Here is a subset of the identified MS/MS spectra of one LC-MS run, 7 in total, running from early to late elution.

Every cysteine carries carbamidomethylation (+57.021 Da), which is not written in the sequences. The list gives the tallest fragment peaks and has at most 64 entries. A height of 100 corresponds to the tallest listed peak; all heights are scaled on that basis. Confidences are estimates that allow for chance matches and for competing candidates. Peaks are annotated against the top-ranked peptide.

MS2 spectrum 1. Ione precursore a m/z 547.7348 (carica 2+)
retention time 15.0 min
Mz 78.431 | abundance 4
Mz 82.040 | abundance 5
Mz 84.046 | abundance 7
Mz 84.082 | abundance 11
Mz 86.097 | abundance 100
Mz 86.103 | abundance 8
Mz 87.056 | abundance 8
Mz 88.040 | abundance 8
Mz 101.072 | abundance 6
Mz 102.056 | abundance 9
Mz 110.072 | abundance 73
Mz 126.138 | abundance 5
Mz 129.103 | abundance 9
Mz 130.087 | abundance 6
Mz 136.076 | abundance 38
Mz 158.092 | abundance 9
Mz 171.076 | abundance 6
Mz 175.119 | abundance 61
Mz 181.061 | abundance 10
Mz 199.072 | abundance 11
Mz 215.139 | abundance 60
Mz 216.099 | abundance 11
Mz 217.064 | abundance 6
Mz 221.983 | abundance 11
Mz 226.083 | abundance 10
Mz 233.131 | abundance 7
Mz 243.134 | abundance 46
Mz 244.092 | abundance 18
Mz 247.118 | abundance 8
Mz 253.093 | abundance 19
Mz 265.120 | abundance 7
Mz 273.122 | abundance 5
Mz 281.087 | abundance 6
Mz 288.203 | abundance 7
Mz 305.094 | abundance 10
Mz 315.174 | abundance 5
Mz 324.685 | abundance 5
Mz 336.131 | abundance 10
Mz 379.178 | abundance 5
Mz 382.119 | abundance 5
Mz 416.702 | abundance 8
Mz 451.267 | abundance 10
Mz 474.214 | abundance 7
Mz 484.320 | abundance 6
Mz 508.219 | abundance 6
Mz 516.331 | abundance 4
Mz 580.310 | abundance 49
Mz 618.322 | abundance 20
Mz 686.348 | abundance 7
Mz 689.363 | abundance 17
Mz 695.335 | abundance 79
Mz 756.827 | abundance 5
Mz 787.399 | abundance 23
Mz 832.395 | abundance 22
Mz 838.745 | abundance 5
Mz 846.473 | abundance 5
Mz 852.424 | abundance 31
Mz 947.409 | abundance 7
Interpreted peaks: imm. E-H2O 84.046, imm. L/I 86.097, imm. D 88.040, imm. E 102.056, imm. H 110.072, imm. Y 136.076, y1-NH3 158.092, y1 175.119, b2-CH4SO 199.072, internal-DH 253.093, y2 288.203, b3-CH4SO 336.131, b3-H2O 382.119, y6(2+) 416.702, y3 451.267, y7(2+) 474.214, y4 580.310, y5 695.335, y6 832.395
Likeliest peptide: M[+15.9949]DHDEYIR
Reliability: confident
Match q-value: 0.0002
Measured neutral mass: 1093.455 Da
Order not shown by the fragments: none

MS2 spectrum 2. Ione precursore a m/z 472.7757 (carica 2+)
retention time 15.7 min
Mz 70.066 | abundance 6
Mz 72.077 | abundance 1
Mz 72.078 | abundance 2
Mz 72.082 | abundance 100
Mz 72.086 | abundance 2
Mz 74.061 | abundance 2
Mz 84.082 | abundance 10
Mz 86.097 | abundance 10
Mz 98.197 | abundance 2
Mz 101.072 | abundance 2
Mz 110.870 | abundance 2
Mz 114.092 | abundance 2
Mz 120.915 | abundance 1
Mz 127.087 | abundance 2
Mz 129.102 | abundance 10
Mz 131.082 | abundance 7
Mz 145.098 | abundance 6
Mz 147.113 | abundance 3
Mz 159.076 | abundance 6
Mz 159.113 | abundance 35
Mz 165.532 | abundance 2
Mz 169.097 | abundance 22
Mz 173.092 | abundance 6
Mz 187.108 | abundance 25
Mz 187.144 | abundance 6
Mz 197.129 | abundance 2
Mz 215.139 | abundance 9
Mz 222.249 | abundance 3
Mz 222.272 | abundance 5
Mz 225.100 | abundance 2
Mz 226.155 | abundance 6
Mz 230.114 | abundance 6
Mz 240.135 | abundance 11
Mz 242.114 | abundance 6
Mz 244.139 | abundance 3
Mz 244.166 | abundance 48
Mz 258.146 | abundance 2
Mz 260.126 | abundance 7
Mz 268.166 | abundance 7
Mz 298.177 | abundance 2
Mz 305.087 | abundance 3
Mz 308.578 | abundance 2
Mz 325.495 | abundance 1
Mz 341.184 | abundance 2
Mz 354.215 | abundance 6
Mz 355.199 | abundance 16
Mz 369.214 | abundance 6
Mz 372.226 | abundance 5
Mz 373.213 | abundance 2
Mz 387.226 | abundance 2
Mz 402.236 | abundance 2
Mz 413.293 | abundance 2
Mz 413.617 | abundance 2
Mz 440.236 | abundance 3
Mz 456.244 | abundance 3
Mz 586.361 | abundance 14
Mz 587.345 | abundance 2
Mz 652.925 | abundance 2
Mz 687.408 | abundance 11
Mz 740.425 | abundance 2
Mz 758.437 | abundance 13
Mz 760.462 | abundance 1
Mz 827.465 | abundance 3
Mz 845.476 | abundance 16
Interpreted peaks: imm. P 70.066, imm. V 72.082, imm. T 74.061, imm. K-NH3 84.082, imm. L/I 86.097, imm. Q 101.072, y1-H2O 129.102, internal-SA-CO 131.082, internal-AT-CO 145.098, y1 147.113, internal-SA 159.076, a2 159.113, b2-H2O 169.097, internal-AT 173.092, b2 187.108, internal-TI-CO 187.144, internal-TI-H2O 197.129, internal-TI 215.139, y2-H2O 226.155, internal-TQ 230.114, b3-H2O 240.135, internal-SAT-H2O 242.114, y2 244.166, b3 258.146, internal-SAT 260.126, b4-H2O 341.184, y3-H2O 354.215, y3-NH3 355.199, y3 372.226, internal-ATIT 387.226, y4-NH3 456.244, y5 586.361, y6 687.408, y7-H2O 740.425, y7 758.437, y8-H2O 827.465, y8 845.476
Likeliest peptide: VSATITQPK
Reliability: confident
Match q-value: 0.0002
Measured neutral mass: 943.537 Da
Order not shown by the fragments: I5-T6

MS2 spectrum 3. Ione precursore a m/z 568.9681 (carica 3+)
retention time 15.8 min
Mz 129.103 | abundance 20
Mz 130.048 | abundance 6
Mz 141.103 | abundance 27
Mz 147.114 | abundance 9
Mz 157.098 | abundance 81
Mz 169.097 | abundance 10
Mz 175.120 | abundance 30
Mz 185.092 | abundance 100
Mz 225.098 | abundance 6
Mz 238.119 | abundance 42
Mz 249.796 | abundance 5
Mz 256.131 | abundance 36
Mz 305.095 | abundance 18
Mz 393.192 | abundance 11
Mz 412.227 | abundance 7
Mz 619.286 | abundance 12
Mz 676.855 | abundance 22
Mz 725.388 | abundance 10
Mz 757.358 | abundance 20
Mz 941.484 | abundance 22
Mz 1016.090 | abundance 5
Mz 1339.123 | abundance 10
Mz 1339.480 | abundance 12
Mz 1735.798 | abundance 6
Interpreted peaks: internal-PA-CO 141.103, a2 157.098, internal-PA 169.097, y1 175.120, b2 185.092, b3-H2O 238.119, b3 256.131, y3 393.192, y5 619.286, y12(2+) 676.855, y13(2+) 725.388, y8 941.484
Likeliest peptide: SPAPPGTRPPKPESMR
Reliability: probable
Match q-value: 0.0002
Measured neutral mass: 1703.882 Da
Order not shown by the fragments: S1-P2, P5-R8, P9-K11, P12-E13, S14-M15

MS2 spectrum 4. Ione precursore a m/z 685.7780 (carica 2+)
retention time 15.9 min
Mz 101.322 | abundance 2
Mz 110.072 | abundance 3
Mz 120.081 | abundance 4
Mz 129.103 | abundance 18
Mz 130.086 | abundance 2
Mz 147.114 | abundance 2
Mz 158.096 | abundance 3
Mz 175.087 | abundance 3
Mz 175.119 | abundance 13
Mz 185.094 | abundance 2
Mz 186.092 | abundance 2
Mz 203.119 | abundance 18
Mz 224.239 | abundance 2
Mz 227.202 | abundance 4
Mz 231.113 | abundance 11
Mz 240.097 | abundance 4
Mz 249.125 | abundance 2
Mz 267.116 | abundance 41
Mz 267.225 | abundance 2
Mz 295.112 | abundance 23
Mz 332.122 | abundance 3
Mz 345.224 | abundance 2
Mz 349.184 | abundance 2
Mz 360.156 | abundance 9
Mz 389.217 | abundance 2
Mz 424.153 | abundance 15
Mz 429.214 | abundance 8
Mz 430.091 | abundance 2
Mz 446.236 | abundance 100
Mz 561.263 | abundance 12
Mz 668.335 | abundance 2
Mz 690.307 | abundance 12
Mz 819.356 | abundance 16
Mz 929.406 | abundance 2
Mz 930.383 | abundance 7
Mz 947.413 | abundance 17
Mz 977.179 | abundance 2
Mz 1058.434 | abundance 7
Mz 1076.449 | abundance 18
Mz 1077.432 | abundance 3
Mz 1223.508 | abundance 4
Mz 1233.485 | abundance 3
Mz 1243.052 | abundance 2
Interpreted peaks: imm. F 120.081, y1 175.119, internal-PS 185.094, b2-CH4SO 231.113, a2 267.116, b2 295.112, y3 349.184, b3-CH4SO 360.156, b3 424.153, y4-NH3 429.214, y4 446.236, y5 561.263, y6 690.307, y7 819.356, y8-H2O 929.406, y8-NH3 930.383, y8 947.413, y9-H2O 1058.434, y9 1076.449, y10 1223.508
Likeliest peptide: M[+15.9949]FEQEEDPSSR
Reliability: probable
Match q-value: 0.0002
Measured neutral mass: 1369.541 Da
Order not shown by the fragments: none

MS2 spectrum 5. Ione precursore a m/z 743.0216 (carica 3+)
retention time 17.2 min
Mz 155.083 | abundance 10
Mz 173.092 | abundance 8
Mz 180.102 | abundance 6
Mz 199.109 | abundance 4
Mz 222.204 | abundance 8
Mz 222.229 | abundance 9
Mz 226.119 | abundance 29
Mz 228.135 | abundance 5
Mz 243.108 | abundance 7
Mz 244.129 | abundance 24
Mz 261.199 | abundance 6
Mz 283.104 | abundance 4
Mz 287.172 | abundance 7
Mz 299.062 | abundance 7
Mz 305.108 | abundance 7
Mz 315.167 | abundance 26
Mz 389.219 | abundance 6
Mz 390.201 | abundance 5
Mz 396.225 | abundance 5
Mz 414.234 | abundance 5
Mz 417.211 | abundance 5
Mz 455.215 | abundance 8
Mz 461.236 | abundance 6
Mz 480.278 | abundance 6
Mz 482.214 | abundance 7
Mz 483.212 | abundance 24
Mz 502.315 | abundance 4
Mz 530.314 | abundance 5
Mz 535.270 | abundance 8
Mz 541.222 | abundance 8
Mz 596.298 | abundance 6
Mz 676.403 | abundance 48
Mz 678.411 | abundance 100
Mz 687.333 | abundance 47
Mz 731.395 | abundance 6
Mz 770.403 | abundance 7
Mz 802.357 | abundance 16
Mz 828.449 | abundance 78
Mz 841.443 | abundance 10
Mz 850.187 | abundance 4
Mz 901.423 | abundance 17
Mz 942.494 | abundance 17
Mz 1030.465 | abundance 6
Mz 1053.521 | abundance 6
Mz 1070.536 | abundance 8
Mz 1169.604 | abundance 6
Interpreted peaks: y2-H2O 244.129, y3 390.201, y4 461.236, b10(2+) 535.270, internal-PEAQD 541.222, y6 687.333, b7 770.403, y7 802.357, b8 841.443, y8 901.423, y9 1030.465
Likeliest peptide: KLAEEQAANNQEVDPEAQDK
Reliability: probable
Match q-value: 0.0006
Measured neutral mass: 2226.043 Da
Order not shown by the fragments: K1-A7, P15-E16, Q18-K20

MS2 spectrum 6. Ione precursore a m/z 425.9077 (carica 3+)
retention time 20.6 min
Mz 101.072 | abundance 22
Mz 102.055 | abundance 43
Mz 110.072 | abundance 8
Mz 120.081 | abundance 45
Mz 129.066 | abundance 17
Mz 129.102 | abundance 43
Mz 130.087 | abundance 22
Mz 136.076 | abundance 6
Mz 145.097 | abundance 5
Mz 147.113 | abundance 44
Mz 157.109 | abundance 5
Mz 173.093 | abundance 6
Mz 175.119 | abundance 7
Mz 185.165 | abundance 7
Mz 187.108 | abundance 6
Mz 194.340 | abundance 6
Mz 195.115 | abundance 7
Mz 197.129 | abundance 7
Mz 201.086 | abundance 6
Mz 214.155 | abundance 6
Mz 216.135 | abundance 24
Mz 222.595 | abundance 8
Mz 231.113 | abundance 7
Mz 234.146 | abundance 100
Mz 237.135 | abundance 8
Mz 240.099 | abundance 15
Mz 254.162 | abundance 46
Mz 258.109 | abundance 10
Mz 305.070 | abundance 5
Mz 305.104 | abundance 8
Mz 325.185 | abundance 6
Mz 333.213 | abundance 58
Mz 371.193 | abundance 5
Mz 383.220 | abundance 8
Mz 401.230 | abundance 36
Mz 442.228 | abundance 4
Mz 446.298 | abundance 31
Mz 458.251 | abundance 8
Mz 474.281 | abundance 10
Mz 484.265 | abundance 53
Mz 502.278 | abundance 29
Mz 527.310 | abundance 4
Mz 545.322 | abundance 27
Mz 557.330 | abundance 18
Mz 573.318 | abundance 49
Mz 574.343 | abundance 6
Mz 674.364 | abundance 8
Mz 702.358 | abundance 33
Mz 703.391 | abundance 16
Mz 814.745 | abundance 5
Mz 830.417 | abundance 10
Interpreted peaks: imm. Q 101.072, imm. E 102.055, imm. F 120.081, y1-H2O 129.102, y1-NH3 130.087, internal-TA-CO 145.097, y1 147.113, internal-TA 173.093, internal-VS 187.108, internal-AE 201.086, y2-H2O 216.135, y2 234.146, b2-NH3 237.135, internal-EQ-H2O 240.099, b2 254.162, internal-EQ 258.109, y3 333.213, internal-EQI 371.193, b3-H2O 383.220, b3 401.230, internal-AEQI 442.228, y4 446.298, a4 474.281, b4-H2O 484.265, b4 502.278, a5 545.322, y5-NH3 557.330, b5 573.318, a6 674.364, b6 702.358, b7 830.417
Likeliest peptide: RPFTAEQIVSK
Reliability: confident
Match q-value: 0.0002
Measured neutral mass: 1274.701 Da
Order not shown by the fragments: R1-P2

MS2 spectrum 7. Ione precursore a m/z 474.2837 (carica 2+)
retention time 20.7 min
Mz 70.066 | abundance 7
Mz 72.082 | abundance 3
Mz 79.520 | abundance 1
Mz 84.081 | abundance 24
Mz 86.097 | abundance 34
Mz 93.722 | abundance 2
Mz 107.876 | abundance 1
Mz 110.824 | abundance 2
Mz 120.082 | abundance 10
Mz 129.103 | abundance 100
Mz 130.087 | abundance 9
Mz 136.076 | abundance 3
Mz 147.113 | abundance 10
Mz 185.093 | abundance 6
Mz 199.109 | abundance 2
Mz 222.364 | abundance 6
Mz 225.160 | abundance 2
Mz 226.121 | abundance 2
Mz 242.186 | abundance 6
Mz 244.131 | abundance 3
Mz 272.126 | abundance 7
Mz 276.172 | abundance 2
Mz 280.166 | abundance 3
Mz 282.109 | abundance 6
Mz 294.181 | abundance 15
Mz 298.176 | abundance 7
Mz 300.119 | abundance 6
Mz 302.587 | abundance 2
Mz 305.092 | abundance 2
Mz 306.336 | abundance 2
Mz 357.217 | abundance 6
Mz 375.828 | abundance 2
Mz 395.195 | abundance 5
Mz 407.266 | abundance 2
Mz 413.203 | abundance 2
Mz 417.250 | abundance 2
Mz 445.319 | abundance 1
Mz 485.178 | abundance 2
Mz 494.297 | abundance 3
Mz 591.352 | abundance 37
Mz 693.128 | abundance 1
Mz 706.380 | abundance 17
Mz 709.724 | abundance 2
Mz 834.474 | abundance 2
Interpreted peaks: imm. P 70.066, imm. K-NH3 84.081, imm. L/I 86.097, imm. F 120.082, y1-H2O 129.103, y1-NH3 130.087, y1 147.113, internal-PS 185.093, b2-NH3 225.160, b2 242.186, internal-KD 244.131, y2-H2O 276.172, internal-PSL-H2O 280.166, internal-DPS-H2O 282.109, y2 294.181, internal-PSL 298.176, internal-DPS 300.119, b3 357.217, y3 407.266, internal-DPSL 413.203, y4 494.297, y5 591.352, y6 706.380, y7 834.474
Likeliest peptide: LKDPSLFK
Reliability: confident
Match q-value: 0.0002
Measured neutral mass: 946.553 Da
Order not shown by the fragments: none

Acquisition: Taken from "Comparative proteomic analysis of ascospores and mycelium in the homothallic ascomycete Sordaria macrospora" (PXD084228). The sample was prepared from Sordaria macrospora. Experimental condition: genotype: wild type; medium: SWG medium. Peptides were generated by digestion with trypsin. Acquisition: HCD on Q Exactive HF.